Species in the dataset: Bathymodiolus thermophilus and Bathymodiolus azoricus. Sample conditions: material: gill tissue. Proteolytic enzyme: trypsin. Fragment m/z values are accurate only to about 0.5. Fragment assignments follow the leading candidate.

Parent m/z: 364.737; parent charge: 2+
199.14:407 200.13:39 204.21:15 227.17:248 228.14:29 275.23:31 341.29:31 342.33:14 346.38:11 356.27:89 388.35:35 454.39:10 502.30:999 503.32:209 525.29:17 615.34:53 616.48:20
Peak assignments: y5 502.30, a2 199.14, b2 227.17, y5 iso1 503.32, y6 615.34, y4 388.35, b3 341.29, y3 275.23, y6 iso1 616.48, y2 204.21, b4 454.39
Likeliest peptide: LINLAGK [99%]
Mods: none | Chemical formula: C33H61N9O9 | Share of listed intensity explained: 91% | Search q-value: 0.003 | Observed mass: 727.459 Da | Residues whose order the peaks leave open: G6-K7